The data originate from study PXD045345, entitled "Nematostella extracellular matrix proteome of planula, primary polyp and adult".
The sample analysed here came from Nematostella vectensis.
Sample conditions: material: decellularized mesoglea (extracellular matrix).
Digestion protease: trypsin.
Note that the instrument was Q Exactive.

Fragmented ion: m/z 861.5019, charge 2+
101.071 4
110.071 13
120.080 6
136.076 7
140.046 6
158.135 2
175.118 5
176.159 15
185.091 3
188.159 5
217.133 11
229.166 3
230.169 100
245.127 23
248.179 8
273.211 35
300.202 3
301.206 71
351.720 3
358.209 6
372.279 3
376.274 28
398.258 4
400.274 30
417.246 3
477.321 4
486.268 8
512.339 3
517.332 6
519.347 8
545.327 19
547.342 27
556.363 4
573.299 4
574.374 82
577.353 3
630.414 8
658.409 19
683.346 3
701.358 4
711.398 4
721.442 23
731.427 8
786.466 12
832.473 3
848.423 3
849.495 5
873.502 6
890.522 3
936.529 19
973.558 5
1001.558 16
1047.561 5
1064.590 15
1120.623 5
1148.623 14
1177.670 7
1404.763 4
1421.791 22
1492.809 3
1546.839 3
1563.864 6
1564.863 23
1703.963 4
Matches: {"(tmt)-APFIQSQFPTK(tmt)": "near certain, 99%"}
Modified residues: a TMT 6/10/11-plex tag on the N-terminus and a TMT 6/10/11-plex tag on K11
Chemical formula: C76[13C]8H130N16[15N]2O20
Calculated monoisotopic mass: 1720.9918 Da
Precursor error: -1.5 ppm
Source protein: Uncharacterized protein (NEMVEDRAFT_v1g213276, A7SJM1)
Neutral mass: 1720.989 Da
Marked peaks: 101.071 (imm Q), 120.080 (imm F), 217.133 (internal PF-CO), 230.169 (whole tag), 245.127 (internal PF), 273.211 (a1), 301.206 (b1), 358.209 (internal PFI), 376.274 (y1), 398.258 (b2), 477.321 (y2), 486.268 (internal PFIQ), 517.332 (a3), 545.327 (b3), 556.363 (y3-H2O), 573.299 (internal PFIQS), 574.374 (y3), 630.414 (a4), 658.409 (b4), 701.358 (internal PFIQSQ), 711.398 (y10++), 721.442 (y4), 786.466 (b5), 832.473 (y5-NH3), 849.495 (y5), 873.502 (b6), 936.529 (y6), 973.558 (a7), 1001.558 (b7), 1047.561 (y7-NH3), 1064.590 (y7), 1120.623 (a8), 1148.623 (b8), 1177.670 (y8), 1404.763 (y10-NH3), 1421.791 (y10)